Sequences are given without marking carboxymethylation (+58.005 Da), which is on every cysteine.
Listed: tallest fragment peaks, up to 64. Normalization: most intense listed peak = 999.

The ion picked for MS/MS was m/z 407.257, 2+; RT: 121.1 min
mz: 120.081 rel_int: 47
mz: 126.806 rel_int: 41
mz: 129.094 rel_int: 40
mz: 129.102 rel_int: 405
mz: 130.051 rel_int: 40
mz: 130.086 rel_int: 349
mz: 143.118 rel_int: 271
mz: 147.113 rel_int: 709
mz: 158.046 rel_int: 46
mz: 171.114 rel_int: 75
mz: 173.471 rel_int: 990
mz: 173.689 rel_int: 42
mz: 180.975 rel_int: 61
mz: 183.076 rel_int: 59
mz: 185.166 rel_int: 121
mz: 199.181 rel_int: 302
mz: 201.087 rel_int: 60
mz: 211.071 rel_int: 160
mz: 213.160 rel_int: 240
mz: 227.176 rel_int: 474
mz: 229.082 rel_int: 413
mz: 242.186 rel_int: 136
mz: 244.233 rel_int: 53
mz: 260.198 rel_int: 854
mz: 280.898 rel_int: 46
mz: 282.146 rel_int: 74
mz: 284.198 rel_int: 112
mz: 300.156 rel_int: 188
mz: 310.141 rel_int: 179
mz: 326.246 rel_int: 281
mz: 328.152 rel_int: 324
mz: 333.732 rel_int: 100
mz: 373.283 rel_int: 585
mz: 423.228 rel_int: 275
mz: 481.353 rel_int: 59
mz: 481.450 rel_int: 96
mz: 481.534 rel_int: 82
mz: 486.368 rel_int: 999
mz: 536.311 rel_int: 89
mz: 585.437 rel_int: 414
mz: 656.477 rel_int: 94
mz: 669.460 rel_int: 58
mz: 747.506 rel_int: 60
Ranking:
1. (fo)-EAVLLLK (prob. 0.70)
Measured neutral mass: 812.499 Da
Peak identities: y4 at 486.368, y2 at 260.198, y1 at 147.113, y3 at 373.283, internal-LL at 227.176, y5 at 585.437, b2 at 229.082, y1-H2O at 129.102, y1-NH3 at 130.086, b3 at 328.152, internal-LL-CO at 199.181, internal-VLL at 326.246, b4-H2O at 423.228, internal-AV-CO at 143.118, internal-VL at 213.160, a3 at 300.156, b3-H2O at 310.141, b2-H2O at 211.071, y2-H2O at 242.186, internal-VL-CO at 185.166, internal-AVL at 284.198, y6 at 656.477, b5-H2O at 536.311, internal-AV at 171.114, a2 at 201.087, b1 at 158.046, a1 at 130.051

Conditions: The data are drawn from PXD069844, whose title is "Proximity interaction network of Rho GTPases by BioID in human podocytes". The sample originates from Homo sapiens. Conditions of this sample: material: immortalized podocytes, streptavidin pulldown; treatment: BioID bait Cdc42; genotype: wild type. Cleaved with trypsin. For these measurements the instrument was Orbitrap Fusion.